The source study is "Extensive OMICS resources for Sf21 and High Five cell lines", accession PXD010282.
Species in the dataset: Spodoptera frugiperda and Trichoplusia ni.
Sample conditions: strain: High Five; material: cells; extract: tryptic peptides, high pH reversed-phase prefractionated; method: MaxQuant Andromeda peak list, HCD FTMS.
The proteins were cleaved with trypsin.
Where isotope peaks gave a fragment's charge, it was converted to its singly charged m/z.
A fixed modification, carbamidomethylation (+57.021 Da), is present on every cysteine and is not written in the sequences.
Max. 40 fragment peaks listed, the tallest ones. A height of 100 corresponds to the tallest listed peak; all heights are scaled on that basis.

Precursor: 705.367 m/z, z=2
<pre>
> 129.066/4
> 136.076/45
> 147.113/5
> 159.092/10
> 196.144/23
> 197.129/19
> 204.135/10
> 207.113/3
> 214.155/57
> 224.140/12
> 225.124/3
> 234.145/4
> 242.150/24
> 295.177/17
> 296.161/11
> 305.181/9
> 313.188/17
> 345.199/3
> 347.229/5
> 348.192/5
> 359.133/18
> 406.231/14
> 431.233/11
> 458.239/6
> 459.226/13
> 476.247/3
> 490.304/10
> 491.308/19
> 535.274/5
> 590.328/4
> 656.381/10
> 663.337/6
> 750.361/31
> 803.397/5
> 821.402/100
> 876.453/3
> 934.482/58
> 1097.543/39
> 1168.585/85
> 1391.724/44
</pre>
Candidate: QIAYIASQETTGK
Certainty: 0.99
Calculated mass: 1408.7198 Da | Bond coverage: 11 of 12 | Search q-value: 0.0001 | From protein: Midasin (LOC113494871, A0A7E5VLK3) | Residues: 2430-2442 | Protein's organism: Trichoplusia ni
Assigned peaks:
* 147.113 = y1
* 204.135 = y2
* 305.181 = y3
* 406.231 = y4
* 535.274 = y5
* 663.337 = y6
* 750.361 = y7
* 821.402 = y8
* 934.482 = y9
* 1097.543 = y10
* 1168.585 = y11
* 242.150 = b2
* 313.188 = b3
* 476.247 = b4
* 803.397 = y8-H2O
* 224.140 = b2-H2O
* 225.124 = b2-NH3
* 295.177 = b3-H2O
* 296.161 = b3-NH3
* 458.239 = b4-H2O
* 459.226 = b4-NH3
* 214.155 = a2
* 348.192 = internal IAY
* 136.076 = imm. Y